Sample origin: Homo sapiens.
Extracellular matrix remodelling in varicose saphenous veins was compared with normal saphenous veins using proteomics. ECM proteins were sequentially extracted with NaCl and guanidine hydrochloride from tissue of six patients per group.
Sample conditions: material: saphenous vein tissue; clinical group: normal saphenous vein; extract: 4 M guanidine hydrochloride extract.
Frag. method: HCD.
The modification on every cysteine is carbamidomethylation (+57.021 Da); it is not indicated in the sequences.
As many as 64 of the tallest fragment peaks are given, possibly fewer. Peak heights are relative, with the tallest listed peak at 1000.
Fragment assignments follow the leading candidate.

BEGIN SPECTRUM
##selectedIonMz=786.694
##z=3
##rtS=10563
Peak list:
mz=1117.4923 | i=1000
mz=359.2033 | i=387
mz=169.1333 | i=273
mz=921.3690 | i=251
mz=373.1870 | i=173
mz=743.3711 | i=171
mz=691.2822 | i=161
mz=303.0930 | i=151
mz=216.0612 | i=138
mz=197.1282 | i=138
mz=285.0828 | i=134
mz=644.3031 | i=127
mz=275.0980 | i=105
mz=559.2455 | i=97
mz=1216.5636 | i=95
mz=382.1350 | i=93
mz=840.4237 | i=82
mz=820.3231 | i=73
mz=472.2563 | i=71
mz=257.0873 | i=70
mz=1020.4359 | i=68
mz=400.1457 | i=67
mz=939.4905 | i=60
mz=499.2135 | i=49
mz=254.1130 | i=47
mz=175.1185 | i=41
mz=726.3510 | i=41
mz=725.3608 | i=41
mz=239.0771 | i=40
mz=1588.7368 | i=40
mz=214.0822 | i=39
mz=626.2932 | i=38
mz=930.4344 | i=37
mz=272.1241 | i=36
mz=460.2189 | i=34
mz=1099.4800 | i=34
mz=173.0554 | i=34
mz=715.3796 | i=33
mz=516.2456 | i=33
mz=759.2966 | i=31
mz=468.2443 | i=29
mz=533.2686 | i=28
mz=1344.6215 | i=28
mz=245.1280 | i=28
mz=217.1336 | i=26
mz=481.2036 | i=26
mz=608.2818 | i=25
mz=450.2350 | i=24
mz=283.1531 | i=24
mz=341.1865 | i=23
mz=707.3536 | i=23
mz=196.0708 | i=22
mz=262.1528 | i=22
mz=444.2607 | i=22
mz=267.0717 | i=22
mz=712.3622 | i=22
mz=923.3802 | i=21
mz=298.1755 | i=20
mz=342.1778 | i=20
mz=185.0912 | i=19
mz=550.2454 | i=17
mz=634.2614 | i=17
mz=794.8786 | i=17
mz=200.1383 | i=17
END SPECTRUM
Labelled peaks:
m/z 175.1185: y1 +R
m/z 262.1528: y2 +S
m/z 359.2033: y3 +P
m/z 634.2614: y5 +CD
m/z 691.2822: y6 +G
m/z 820.3231: y7 +E
m/z 921.3690: y8 +T
m/z 1020.4359: y9 +V
m/z 1117.4923: y10 +P
m/z 559.2455: y10++
m/z 1216.5636: y11 +V
m/z 1344.6215: y12 +Q
m/z 1588.7368: y14 +PF
m/z 794.8786: y14++
m/z 930.4344: y17++ +PSS
m/z 216.0612: b2 +[+43.0058]-DG
m/z 303.0930: b3 +S
m/z 400.1457: b4 +P
m/z 499.2135: b5 +V
m/z 245.1280: y2-NH3
m/z 342.1778: y3-NH3
m/z 1099.4800: y10-H2O
m/z 550.2454: y10-H2O++
m/z 285.0828: b3-H2O
m/z 382.1350: b4-H2O
m/z 481.2036: b5-H2O
m/z 275.0980: a3
m/z 169.1333: internal-PV-CO
m/z 185.0912: internal-SP
m/z 197.1282: internal-PV
m/z 254.1130: internal-PSS-H2O
m/z 272.1241: internal-PSS
m/z 298.1755: internal-PVT
m/z 373.1870: internal-PFQ
m/z 460.2189: internal-SPFQ
m/z 468.2443: internal-PVPSS
m/z 472.2563: internal-PFQV
m/z 516.2456: internal-PSSPF
m/z 644.3031: internal-PSSPFQ
Proposed peptide: [+43.0058]-DGSPVPSSPFQVPVTEGCDPSR, 0.99
Intensity explained: 81%
Protein match: Filamin-A (FLNA, P21333)
Location: 1336-1357
Organism: Homo sapiens
Precursor neutral mass: 2357.060 Da
Order taken from the database: D1-G2, P6-S8, P9-F10, C18-D19